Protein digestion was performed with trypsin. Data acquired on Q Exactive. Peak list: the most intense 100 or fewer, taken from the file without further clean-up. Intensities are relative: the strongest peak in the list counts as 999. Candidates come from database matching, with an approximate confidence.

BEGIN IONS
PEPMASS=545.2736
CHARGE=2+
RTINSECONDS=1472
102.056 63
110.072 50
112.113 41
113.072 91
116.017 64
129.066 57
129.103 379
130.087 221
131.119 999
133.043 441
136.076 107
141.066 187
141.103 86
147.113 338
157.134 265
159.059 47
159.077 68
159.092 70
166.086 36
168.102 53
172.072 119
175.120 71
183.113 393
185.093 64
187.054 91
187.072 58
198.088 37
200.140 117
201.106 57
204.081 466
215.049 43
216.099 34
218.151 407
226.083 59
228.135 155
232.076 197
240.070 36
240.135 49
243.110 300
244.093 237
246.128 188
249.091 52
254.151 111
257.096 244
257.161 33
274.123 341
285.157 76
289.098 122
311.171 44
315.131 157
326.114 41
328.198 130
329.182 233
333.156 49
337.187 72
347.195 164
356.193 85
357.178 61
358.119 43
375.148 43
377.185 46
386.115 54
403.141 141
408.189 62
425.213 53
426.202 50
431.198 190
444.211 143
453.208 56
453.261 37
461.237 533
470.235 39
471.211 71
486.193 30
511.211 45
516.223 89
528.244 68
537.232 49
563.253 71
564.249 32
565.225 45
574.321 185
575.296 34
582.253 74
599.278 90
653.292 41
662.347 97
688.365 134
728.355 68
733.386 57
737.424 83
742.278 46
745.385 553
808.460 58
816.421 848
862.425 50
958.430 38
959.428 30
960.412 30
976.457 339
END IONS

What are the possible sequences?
{"IC[Carbamidomethyl]AGNINEAK": "99%"}

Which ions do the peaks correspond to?
102.056 imm(E), 129.103 y1-H2O, 130.087 y1-NH3, 133.043 imm(C(cam)), 147.113 y1, 200.140 y2-H2O, 218.151 y2, 243.110 internal AGN, 246.128 a2, 274.123 b2, 285.157 internal GNI, 289.098 internal C[Carbamidomethyl]AG, 315.131 internal NEA, 329.182 y3-H2O, 347.195 y3, 356.193 internal AGNI, 357.178 internal INE, 403.141 internal C[Carbamidomethyl]AGN, 444.211 y4-NH3, 461.237 y4, 516.223 b5, 574.321 y5, 688.365 y6, 728.355 y7-NH3, 745.385 y7, 816.421 y8, 976.457 y9

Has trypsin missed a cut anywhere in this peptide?
None were missed.

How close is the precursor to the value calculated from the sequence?
Expected m/z 545.2715; deviation +3.9 ppm.

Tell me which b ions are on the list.
b2 and b5.

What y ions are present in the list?
y1, y2, y3, y4, y5, y6, y7, y8 and y9.